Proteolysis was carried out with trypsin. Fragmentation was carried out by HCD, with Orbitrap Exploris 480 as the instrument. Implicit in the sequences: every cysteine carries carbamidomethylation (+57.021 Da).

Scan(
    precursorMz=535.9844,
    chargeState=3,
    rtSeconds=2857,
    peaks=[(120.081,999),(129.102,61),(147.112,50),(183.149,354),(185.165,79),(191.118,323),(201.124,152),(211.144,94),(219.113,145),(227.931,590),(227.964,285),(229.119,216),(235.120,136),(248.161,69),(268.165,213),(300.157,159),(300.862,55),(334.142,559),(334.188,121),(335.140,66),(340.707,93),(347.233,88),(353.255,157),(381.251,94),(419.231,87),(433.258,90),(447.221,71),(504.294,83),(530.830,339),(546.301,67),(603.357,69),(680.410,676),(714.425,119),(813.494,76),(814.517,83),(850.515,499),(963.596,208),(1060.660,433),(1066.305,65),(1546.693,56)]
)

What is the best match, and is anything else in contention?
FADLVPIGLPHVVTK, high

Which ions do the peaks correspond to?
y1: 147.112
y2: 248.161
y3: 347.233
y6: 680.410
y6²⁺: 340.707
y8: 850.515
y9: 963.596
y10: 1060.660
y10²⁺: 530.830
b2: 219.113
b3: 334.142
b4: 447.221
b5: 546.301
y1-H2O: 129.102
a2: 191.118
a4: 419.231
int(PI-CO): 183.149
int(VT): 201.124
int(PI): 211.144
int(DL): 229.119
int(PH): 235.120
int(PIG): 268.165
int(ADL): 300.157
int(PHV): 334.188
int(PIGL): 381.251
int(PHVV): 433.258
imm. F: 120.081

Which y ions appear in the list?
y1, y2, y3, y6, y8, y9 and y10.